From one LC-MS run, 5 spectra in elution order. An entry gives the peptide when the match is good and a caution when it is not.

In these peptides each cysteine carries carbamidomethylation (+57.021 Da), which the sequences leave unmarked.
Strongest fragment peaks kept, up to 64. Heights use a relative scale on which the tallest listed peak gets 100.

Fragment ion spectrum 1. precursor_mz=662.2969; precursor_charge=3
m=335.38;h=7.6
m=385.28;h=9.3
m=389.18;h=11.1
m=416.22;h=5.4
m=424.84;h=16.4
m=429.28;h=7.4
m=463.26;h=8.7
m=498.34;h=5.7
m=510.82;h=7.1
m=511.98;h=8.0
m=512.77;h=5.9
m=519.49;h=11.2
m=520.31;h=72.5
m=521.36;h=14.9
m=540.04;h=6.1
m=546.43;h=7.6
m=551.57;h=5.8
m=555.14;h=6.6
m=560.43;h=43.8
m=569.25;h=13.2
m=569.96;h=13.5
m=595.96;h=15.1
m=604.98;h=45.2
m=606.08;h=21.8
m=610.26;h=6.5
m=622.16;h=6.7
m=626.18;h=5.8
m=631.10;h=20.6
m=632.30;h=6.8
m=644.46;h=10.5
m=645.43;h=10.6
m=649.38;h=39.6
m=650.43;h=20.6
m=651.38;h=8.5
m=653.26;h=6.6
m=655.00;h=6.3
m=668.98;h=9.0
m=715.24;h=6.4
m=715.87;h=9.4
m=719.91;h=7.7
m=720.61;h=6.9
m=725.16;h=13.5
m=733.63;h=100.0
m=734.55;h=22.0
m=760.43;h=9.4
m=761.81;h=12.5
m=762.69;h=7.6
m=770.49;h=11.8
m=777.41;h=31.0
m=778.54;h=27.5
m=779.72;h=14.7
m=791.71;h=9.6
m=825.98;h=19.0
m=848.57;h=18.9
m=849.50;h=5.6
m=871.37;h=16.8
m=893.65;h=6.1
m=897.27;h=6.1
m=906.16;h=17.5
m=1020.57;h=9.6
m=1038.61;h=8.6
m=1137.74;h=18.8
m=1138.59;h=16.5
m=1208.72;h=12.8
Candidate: N(deam)EAIQAAHDSVAQEGQCR (0.75) / NEAIQ(deam)AAHDSVAQEGQCR (0.05)
The site of the modification is ambiguous.
Interpreted peaks (first sequence):
  335.38 y2
  424.84 y7(2+)
  429.28 b4
  463.26 y3
  510.82 b10-18(2+)
  520.31 y4
  521.36 y4 iso1
  560.43 b11-18(2+)
  569.25 b11(2+)
  595.96 b12-18(2+)
  604.98 b12(2+)
  649.38 y5
  650.43 y5 iso1
  668.98 b13(2+)
  733.63 b14(2+)
  760.43 y6-17
  761.81 b15(2+)
  777.41 y6
  825.98 b16(2+)
  848.57 y7
  849.50 y7 iso1
  871.37 y16(2+)
  906.16 b17(2+)
  1020.57 b10-18
  1038.61 b10
  1137.74 b11
  1138.59 b11 iso1
  1208.72 b12

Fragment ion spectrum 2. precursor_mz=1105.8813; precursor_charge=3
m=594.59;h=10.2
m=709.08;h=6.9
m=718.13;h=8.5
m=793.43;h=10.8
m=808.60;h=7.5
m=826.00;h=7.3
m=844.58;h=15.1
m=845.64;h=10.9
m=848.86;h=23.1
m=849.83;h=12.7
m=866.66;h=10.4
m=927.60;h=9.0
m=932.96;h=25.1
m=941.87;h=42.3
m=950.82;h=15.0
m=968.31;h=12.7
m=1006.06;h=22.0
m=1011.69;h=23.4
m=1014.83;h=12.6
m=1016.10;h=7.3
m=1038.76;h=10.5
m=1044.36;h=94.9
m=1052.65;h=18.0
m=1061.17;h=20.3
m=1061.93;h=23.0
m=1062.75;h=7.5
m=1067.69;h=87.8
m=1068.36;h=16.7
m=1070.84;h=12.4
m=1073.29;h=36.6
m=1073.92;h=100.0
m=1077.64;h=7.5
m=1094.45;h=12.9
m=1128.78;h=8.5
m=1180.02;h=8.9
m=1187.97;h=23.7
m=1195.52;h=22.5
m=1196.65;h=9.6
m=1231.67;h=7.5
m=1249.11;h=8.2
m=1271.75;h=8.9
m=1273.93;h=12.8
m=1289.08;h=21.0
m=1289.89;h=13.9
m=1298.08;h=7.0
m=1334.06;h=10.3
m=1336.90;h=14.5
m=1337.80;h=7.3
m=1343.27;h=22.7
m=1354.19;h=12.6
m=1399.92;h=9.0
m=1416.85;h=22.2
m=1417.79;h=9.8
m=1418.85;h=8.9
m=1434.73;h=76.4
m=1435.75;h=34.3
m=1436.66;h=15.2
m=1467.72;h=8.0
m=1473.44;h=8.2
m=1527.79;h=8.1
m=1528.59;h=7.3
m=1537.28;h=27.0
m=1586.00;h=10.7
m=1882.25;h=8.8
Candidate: ADPVLLNNHSNLKPAPTVPAAPSS(ph)PDATSEPK (0.60) / ADPVLLNNHSNLKPAPTVPAAPS(ph)SPDATSEPK (0.15) / ADPVLLNNHSNLKPAPTVPAAPSSPDATS(ph)EPK (0.10)
The site of the modification is ambiguous.
Interpreted peaks (first sequence):
  718.13 y14(2+)
  844.58 y8
  866.66 y17(2+)
  941.87 b18(2+)
  950.82 y19(2+)
  1011.69 y9 or y29(3+)
  1014.83 y20(2+)
  1061.17 b21(2+)
  1073.29 prec-98(3+)
  1187.97 b24-98(2+)
  1195.52 y11
  1196.65 y11 iso1
  1271.75 b12-17
  1334.06 b26-18(2+)
  1336.90 y14-98
  1354.19 y26(2+)
  1399.92 b13-17
  1416.85 b13
  1417.79 b13 iso1
  1434.73 y14
  1435.75 y14 iso1
  1467.72 y28(2+) or y29-98(2+)
  1882.25 b18

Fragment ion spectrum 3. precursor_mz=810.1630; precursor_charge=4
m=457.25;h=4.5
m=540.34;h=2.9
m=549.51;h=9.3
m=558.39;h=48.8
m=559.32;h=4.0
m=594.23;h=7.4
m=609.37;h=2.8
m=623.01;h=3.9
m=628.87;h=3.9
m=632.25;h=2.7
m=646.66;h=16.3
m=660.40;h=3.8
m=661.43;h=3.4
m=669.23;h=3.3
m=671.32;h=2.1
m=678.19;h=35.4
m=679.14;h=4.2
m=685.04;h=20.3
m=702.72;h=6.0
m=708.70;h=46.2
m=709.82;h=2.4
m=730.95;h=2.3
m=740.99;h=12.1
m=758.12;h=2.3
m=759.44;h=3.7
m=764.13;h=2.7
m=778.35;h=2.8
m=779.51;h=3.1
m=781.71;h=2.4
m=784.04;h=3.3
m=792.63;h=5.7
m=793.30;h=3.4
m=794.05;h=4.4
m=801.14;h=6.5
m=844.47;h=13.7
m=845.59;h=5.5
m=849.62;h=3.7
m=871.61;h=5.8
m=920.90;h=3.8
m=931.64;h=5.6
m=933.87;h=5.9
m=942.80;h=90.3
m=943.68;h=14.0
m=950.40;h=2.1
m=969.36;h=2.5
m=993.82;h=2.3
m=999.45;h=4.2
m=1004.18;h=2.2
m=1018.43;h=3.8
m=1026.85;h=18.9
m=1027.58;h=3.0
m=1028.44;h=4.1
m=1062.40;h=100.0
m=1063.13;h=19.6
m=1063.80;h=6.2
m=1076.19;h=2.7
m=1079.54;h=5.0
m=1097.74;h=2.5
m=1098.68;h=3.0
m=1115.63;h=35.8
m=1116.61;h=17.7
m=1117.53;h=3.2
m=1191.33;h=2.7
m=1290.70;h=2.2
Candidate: ADPVLLN(deam)N(deam)HSNLKPAPTVPAAPSSPDATSEPK (0.60) / ADPVLLNN(deam)HSN(deam)LKPAPTVPAAPSSPDATSEPK (0.15) / ADPVLLN(deam)NHSN(deam)LKPAPTVPAAPSSPDATSEPK (0.15)
The site of the modification is ambiguous.
Protein's organism: Mus musculus
Interpreted peaks (first sequence):
  549.51 y11-18(2+)
  558.39 y11(2+)
  609.37 b6
  678.19 y14(2+)
  685.04 b20(3+)
  708.70 b21(3+)
  740.99 b22(3+)
  844.47 y8
  845.59 y8 iso1
  931.64 y9
  942.80 b18(2+)
  1026.85 b20(2+)
  1062.40 b21(2+)
  1115.63 y11
  1116.61 y11 iso1
  1290.70 b12

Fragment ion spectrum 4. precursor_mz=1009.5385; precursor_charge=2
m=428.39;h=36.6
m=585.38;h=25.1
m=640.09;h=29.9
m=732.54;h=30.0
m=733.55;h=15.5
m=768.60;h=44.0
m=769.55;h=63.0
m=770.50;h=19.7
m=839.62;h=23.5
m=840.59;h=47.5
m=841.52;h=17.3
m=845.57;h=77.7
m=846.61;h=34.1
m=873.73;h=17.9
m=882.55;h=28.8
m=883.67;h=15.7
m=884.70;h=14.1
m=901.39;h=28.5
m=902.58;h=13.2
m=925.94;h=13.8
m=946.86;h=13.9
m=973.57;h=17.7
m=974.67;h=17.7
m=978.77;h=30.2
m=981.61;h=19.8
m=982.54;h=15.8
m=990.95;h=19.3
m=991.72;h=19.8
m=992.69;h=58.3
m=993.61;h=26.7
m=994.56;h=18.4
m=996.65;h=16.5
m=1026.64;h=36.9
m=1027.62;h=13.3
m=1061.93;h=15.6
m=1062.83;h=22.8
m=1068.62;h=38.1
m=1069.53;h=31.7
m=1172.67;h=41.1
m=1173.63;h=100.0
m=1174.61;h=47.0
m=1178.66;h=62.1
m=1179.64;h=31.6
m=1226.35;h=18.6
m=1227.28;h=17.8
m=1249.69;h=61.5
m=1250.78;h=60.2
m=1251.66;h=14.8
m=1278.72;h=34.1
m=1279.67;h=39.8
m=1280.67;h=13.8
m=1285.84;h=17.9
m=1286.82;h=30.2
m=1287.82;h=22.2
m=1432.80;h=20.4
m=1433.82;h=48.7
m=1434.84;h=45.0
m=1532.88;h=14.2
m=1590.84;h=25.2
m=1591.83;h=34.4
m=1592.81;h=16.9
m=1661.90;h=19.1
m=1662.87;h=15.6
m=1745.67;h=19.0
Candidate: KEDLVFIFWAPEN(deam)APLK (0.98)
Modifications: deamidation on N13
Precursor error: +3.2 ppm
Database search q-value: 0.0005
Protein's organism: Mus musculus
Interpreted peaks:
  428.39 y4
  585.38 b5
  732.54 b6
  733.55 b6 iso1
  769.55 y7
  770.50 y7 iso1
  840.59 y8
  841.52 y8 iso1
  845.57 b7
  846.61 b7 iso1
  974.67 b8-18
  992.69 b8
  993.61 b8 iso1
  1026.64 y9
  1027.62 y9 iso1
  1173.63 y10
  1174.61 y10 iso1
  1178.66 b9
  1179.64 b9 iso1
  1249.69 b10
  1250.78 b10 iso1
  1286.82 y11
  1287.82 y11 iso1
  1433.82 y12
  1434.84 y12 iso1
  1532.88 y13
  1590.84 b13
  1661.90 b14
  1662.87 b14 iso1

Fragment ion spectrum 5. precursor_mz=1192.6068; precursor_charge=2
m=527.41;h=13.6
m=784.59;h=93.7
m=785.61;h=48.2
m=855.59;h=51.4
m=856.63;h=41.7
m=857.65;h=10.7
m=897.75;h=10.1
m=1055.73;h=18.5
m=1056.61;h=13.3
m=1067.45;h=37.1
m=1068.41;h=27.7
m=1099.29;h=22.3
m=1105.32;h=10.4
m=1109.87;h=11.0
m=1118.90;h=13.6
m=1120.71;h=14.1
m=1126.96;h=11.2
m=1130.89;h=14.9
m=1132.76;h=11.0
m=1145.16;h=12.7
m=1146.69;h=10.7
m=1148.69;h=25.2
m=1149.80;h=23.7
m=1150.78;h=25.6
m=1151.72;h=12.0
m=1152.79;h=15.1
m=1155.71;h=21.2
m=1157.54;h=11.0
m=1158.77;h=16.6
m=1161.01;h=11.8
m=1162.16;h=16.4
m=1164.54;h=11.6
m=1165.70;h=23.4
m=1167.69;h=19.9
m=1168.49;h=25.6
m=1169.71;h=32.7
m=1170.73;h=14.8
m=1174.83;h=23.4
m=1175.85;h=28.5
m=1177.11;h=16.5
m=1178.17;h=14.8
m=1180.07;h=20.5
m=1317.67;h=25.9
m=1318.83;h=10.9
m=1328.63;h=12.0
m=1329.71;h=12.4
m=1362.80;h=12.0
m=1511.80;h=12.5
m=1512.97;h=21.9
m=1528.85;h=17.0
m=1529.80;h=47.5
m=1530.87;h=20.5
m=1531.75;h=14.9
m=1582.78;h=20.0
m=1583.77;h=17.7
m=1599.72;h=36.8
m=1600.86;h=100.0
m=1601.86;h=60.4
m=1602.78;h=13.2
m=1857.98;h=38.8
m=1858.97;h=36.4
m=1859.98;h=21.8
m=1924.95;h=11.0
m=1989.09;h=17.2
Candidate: not identified

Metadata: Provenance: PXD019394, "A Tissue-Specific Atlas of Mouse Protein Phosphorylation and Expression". Sample from Mus musculus. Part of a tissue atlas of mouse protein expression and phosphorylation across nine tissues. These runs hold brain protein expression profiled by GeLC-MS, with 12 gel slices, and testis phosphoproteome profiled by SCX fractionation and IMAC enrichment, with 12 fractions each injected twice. Sample conditions: run type: fraction series; material: brain; extract: whole proteome, in-gel tryptic digest; fraction: 11. The protein sample was treated with trypsin for digestion. Instrument and fragmentation method: LTQ Orbitrap, CID. Fragment masses are of low resolution, good to about 0.5 m/z.